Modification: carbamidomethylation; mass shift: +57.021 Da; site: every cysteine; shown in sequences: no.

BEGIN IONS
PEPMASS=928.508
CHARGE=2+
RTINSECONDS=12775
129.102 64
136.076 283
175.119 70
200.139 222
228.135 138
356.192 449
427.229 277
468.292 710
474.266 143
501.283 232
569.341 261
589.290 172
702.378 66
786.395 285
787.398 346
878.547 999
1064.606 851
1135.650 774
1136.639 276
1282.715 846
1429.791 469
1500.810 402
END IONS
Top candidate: NLQAFFAGEPVLTPVRP, near certain
Modified residues: none | Bond coverage: 9 of 16 | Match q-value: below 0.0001 | Source protein: D-isomer specific 2-hydroxyacid dehydrogenase family protein (PP_4316, Q88EY4) | Organism: Pseudomonas putida
Ions assigned:
  200.139 a(2)
  228.135 b(2)
  356.192 b(3)
  427.229 b(4)
  468.292 y(4)
  569.341 y(5)
  878.547 y(8)
  1064.606 y(10)
  1135.650 y(11)
  1282.715 y(12)
  1429.791 y(13)
  1500.810 y(14)

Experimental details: Species: Pseudomonas putida KT2440. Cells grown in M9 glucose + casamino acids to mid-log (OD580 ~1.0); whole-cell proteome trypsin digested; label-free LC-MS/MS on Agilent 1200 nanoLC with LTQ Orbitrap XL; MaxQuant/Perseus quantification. Digestion was done with trypsin. These spectra were measured on LTQ Orbitrap XL.